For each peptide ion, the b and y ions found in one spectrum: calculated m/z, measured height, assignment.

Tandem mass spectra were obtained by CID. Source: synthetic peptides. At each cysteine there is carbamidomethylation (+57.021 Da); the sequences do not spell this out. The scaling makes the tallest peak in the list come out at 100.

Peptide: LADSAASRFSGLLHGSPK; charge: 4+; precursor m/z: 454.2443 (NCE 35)
147.113:0.1 [y1]
166.102:0.1 [y3(2+)]
185.128:5.0 [b2]
213.459:0.2 [y6(3+)]
244.166:0.2 [y2]
251.154:0.1 [y7(3+)]
263.143:0.8 [y5(2+)]
270.161:0.1 [y8(3+)]
299.171:0.1 [y9(3+)]
300.155:0.9 [b3]
319.685:0.4 [y6(2+)]
331.198:0.1 [y3]
348.194:0.1 [y10(3+)]
376.227:0.1 [y7(2+)]
387.187:0.5 [b4]
388.219:0.7 [y4]
400.228:0.1 [y11(3+)]
404.737:0.2 [y8(2+)]
429.239:0.4 [y12(3+)]
448.253:0.1 [y9(2+)]
458.225:0.1 [b5]
460.235:0.1 [b9(2+)]
476.253:0.1 [b14(3+)]
476.597:3.5 [y14(3+)]
495.260:0.1 [b15(3+)]
503.751:0.1 [b10(2+)]
521.788:0.4 [y10(2+)]
524.271:3.2 [b16(3+)]
525.278:1.6 [y5]
529.262:0.2 [b6]
532.262:0.4 [b11(2+)]
543.950:100.0 [y16(3+)]
567.629:33.9 [y17(3+)]
588.804:0.4 [b12(2+)]
599.838:0.1 [y11(2+)]
616.294:0.1 [b7]
638.362:0.4 [y6]
643.354:0.5 [y12(2+)]
645.346:0.1 [b13(2+)]
678.873:1.9 [y13(2+)]
714.391:1.6 [y14(2+)]
742.386:0.1 [b15(2+)]
751.446:0.2 [y7]
757.907:0.7 [y15(2+)]
772.395:0.1 [b8]
785.902:0.1 [b16(2+)]
808.468:0.1 [y8]
815.421:0.1 [y16(2+)]
834.429:0.1 [b17(2+)]
895.500:0.1 [y9]
1042.568:0.1 [y10]
1063.517:0.1 [b11]
1176.601:0.1 [b12]
1285.701:0.1 [y12]

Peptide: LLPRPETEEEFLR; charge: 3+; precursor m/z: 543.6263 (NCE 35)
175.119:0.1 [y1]
218.139:0.1 [y3(2+)]
227.175:6.8 [b2]
282.661:0.1 [y4(2+)]
288.203:0.2 [y2]
289.195:0.1 [b5(2+)]
324.228:0.1 [b3]
347.182:0.3 [y5(2+)]
404.240:0.1 [b7(2+)]
435.271:0.4 [y3]
462.227:0.6 [y7(2+)]
468.761:10.4 [b8(2+)]
480.329:0.1 [b4]
533.282:0.4 [b9(2+)]
564.314:0.3 [y4]
575.275:0.1 [y9(2+)]
597.804:0.4 [b10(2+)]
653.325:0.2 [y10(2+)]
671.338:0.2 [b11(2+)]
693.357:1.5 [y5]
701.852:100.0 [y11(2+)]
706.425:0.1 [b6]
727.880:0.3 [b12(2+)]
758.394:0.5 [y12(2+)]
822.399:0.1 [y6]
923.447:0.1 [y7]
936.515:0.1 [b8]
1149.542:0.1 [y9]
1194.600:0.1 [b10]
1341.668:0.1 [b11]

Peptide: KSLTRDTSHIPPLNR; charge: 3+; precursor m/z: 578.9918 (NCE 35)
175.119:2.4 [y1]
216.134:0.3 [b2]
250.153:1.1 [y4(2+)]
289.162:0.5 [y2]
293.687:0.3 [b5(2+)]
298.679:15.7 [y5(2+)]
329.218:0.2 [b3]
351.201:0.5 [b6(2+)]
355.221:1.2 [y6(2+)]
402.246:1.5 [y3]
423.751:2.3 [y7(2+)]
430.266:0.7 [b4]
445.241:0.7 [b8(2+)]
467.267:1.0 [y8(2+)]
499.299:10.6 [y4]
513.770:17.9 [b9(2+)]
517.791:6.5 [y9(2+)]
570.312:100.0 [b10(2+)]
575.304:0.1 [y10(2+)]
586.367:0.4 [b5]
596.352:70.1 [y5]
618.838:3.8 [b11(2+)]
653.355:1.3 [y11(2+)]
667.365:1.1 [b12(2+)]
701.394:5.1 [b6]
709.436:4.8 [y6]
760.421:3.2 [y13(2+)]
780.928:1.2 [b14(2+)]
802.442:1.2 [b7]
803.937:10.8 [y14(2+)]
846.494:0.6 [y7]
889.474:0.9 [b8]
933.526:0.2 [y8]
1026.533:0.9 [b9]
1034.574:0.4 [y9]
1139.617:4.7 [b10]

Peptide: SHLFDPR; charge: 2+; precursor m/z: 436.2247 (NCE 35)
175.119:1.0 [y1]
225.098:2.9 [b2]
243.129:0.1 [b4(2+)]
272.172:99.7 [y2]
338.182:2.2 [b3]
387.199:0.3 [y3]
485.251:0.4 [b4]
534.267:1.3 [y4]
600.278:100.0 [b5]
647.351:2.9 [y5]

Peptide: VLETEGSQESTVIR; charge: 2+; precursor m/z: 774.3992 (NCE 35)
288.203:29.6 [y2]
342.202:9.7 [b3]
387.271:15.2 [y3]
416.730:0.6 [y7(2+)]
443.250:7.8 [b4]
460.246:1.1 [y8(2+)]
488.319:21.2 [y4]
553.278:3.2 [y10(2+)]
572.293:20.2 [b5]
575.351:39.3 [y5]
603.802:13.1 [y11(2+)]
629.314:6.4 [b6]
668.323:27.1 [y12(2+)]
704.394:36.5 [y6]
716.346:9.2 [b7]
724.865:11.1 [y13(2+)]
832.452:22.9 [y7]
844.405:11.2 [b8]
919.484:24.8 [y8]
973.447:17.0 [b9]
976.506:100.0 [y9]
1060.479:7.9 [b10]
1105.548:25.8 [y10]
1161.527:7.7 [b11]
1206.596:33.9 [y11]
1260.595:16.7 [b12]
1335.639:11.1 [y12]
1373.679:9.6 [b13]
1448.723:0.1 [y13]

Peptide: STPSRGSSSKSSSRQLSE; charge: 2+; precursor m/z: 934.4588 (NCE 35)
424.199:1.4 [b9(2+)]
476.235:5.5 [y4]
529.273:18.1 [b5]
554.783:1.0 [y10(2+)]
586.294:13.4 [b6]
632.336:11.7 [y5]
673.326:13.6 [b7]
696.845:28.6 [b14(2+)]
719.368:16.1 [y6]
748.377:12.3 [y14(2+)]
760.874:8.6 [b15(2+)]
791.893:2.5 [y15(2+)]
806.400:20.6 [y7]
817.416:16.4 [b16(2+)]
840.419:100.0 [y16(2+)]
847.390:13.6 [b9]
860.932:70.3 [b17(2+)]
890.943:10.1 [y17(2+)]
893.432:40.4 [y8]
975.485:11.3 [b10]
1021.527:14.8 [y9]
1062.517:7.3 [b11]
1108.559:16.9 [y10]
1149.549:1.6 [b12]
1195.591:10.6 [y11]
1236.582:1.1 [b13]
1282.623:8.1 [y12]
1339.645:69.1 [y13]
1392.683:4.9 [b14]

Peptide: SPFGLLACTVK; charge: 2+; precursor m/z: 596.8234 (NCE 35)
185.092:4.0 [b2]
246.181:2.1 [y2]
289.652:0.1 [y5(2+)]
332.160:13.1 [b3]
346.194:0.2 [y6(2+)]
347.229:6.3 [y3]
389.182:11.2 [b4]
431.247:2.8 [y8(2+)]
502.266:36.7 [b5]
504.781:41.2 [y9(2+)]
507.260:36.3 [y4]
553.307:38.4 [y10(2+)]
578.297:86.1 [y5]
615.350:25.1 [b6]
686.387:13.6 [b7]
691.381:100.0 [y6]
804.465:29.4 [y7]
846.418:4.5 [b8]
861.486:80.4 [y8]
947.466:3.7 [b9]
1008.555:38.4 [y9]
1046.534:7.6 [b10]
1105.607:0.4 [y10]

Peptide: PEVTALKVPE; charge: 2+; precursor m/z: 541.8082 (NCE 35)
227.103:23.8 [b2]
245.113:77.7 [y2]
326.171:18.3 [b3]
344.182:8.8 [y3]
370.221:0.1 [b7(2+)]
419.755:2.0 [b8(2+)]
427.219:4.3 [b4]
428.761:0.5 [y8(2+)]
468.282:7.5 [b9(2+)]
472.277:11.5 [y4]
493.282:0.2 [y9(2+)]
498.256:9.1 [b5]
585.361:14.9 [y5]
611.340:12.5 [b6]
656.398:8.9 [y6]
739.435:12.5 [b7]
757.445:22.2 [y7]
838.503:100.0 [b8]
856.514:25.0 [y8]
985.556:1.5 [y9]

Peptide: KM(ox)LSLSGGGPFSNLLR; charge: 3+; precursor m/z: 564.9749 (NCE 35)
175.119:2.4 [y1]
195.114:0.1 [b3(2+)]
201.147:2.0 [y3(2+)]
258.169:0.7 [y4(2+)]
276.138:0.6 [b2]
288.203:6.4 [y2]
295.173:0.3 [b5(2+)]
301.685:1.2 [y5(2+)]
338.689:1.0 [b6(2+)]
367.199:1.7 [b7(2+)]
375.219:0.6 [y6(2+)]
389.222:1.9 [b3]
395.710:3.1 [b8(2+)]
401.287:4.6 [y3]
423.745:75.3 [y7(2+)]
424.221:75.3 [b9(2+)]
452.256:16.0 [y8(2+)]
472.747:6.1 [b10(2+)]
476.254:1.5 [b4]
480.767:7.8 [y9(2+)]
509.277:11.0 [y10(2+)]
515.330:13.1 [y4]
546.281:100.0 [b11(2+)]
552.793:27.5 [y11(2+)]
589.338:9.5 [b5]
589.797:9.5 [b12(2+)]
602.362:15.4 [y5]
609.336:2.5 [y12(2+)]
646.819:5.5 [b13(2+)]
652.852:4.0 [y13(2+)]
676.370:6.1 [b6]
703.361:7.2 [b14(2+)]
709.394:2.6 [y14(2+)]
733.391:5.5 [b7]
749.430:4.9 [y6]
759.903:11.4 [b15(2+)]
782.911:2.4 [y15(2+)]
790.413:8.4 [b8]
846.483:14.6 [y7]
847.434:30.7 [b9]
903.505:2.2 [y8]
944.487:0.3 [b10]
960.526:2.0 [y9]
1017.548:1.2 [y10]
1091.555:0.4 [b11]
1178.587:0.1 [b12]
1217.664:0.1 [y12]

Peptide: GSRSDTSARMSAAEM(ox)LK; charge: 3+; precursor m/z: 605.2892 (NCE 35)
204.120:0.7 [y3(2+)]
252.114:0.5 [b5(2+)]
260.197:5.6 [y2]
301.162:3.5 [b3]
304.160:1.3 [y5(2+)]
346.154:0.6 [b7(2+)]
381.672:0.7 [b8(2+)]
383.194:0.6 [y7(2+)]
388.194:2.5 [b4]
407.232:10.4 [y3]
459.723:11.4 [b9(2+)]
503.221:77.4 [b5]
525.243:8.2 [b10(2+)]
526.765:4.1 [y9(2+)]
536.275:3.9 [y4]
562.284:11.1 [y10(2+)]
568.759:16.2 [b11(2+)]
604.269:0.1 [b6]
604.278:0.1 [b12(2+)]
607.312:0.2 [y5]
639.796:28.8 [b13(2+)]
656.323:100.0 [y12(2+)]
678.349:7.4 [y6]
691.301:6.8 [b7]
704.318:87.9 [b14(2+)]
713.837:5.6 [y13(2+)]
757.353:13.1 [y14(2+)]
762.338:9.8 [b8]
765.381:5.7 [y7]
777.835:59.9 [b15(2+)]
834.377:51.5 [b16(2+)]
835.403:17.1 [y15(2+)]
896.422:6.1 [y8]
918.439:0.9 [b9]
1049.479:0.1 [b10]
1052.523:1.6 [y9]
1123.560:0.1 [y10]
1210.592:0.1 [y11]
1407.628:0.1 [b14]

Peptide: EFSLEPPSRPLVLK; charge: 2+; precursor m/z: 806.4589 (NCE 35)
260.197:1.8 [y2]
277.118:0.6 [b2]
359.265:0.7 [y3]
364.150:1.4 [b3]
455.298:0.8 [y8(2+)]
477.234:1.4 [b4]
503.824:17.2 [y9(2+)]
522.261:0.1 [b9(2+)]
568.345:2.0 [y10(2+)]
569.402:3.1 [y5]
606.277:5.6 [b5]
624.887:1.6 [y11(2+)]
627.330:0.7 [b11(2+)]
668.403:8.3 [y12(2+)]
676.864:2.7 [b12(2+)]
703.330:0.9 [b6]
725.503:0.9 [y6]
733.406:2.8 [b13(2+)]
741.938:8.6 [y13(2+)]
800.383:0.1 [b7]
812.535:0.5 [y7]
887.415:0.3 [b8]
909.588:5.3 [y8]
1006.641:100.0 [y9]
1043.516:3.2 [b9]
1135.683:8.9 [y10]
1140.568:0.1 [b10]
1248.767:1.3 [y11]
1253.652:1.9 [b11]
1335.799:2.1 [y12]
1352.721:7.0 [b12]
1465.805:4.7 [b13]
1482.868:0.1 [y13]

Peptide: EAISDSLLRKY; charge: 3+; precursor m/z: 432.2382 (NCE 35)
182.081:0.3 [y1]
201.087:0.1 [b2]
233.642:0.5 [y3(2+)]
290.184:0.7 [y4(2+)]
310.176:0.4 [y2]
314.171:0.1 [b3]
346.726:0.8 [y5(2+)]
390.242:7.5 [y6(2+)]
401.203:0.1 [b4]
447.756:14.7 [y7(2+)]
466.277:0.1 [y3]
491.272:100.0 [y8(2+)]
493.269:0.2 [b9(2+)]
516.230:0.1 [b5]
547.814:6.9 [y9(2+)]
557.317:0.1 [b10(2+)]
579.361:0.1 [y4]
583.332:0.1 [y10(2+)]
603.262:0.1 [b6]
894.504:0.1 [y7]
985.531:0.1 [b9]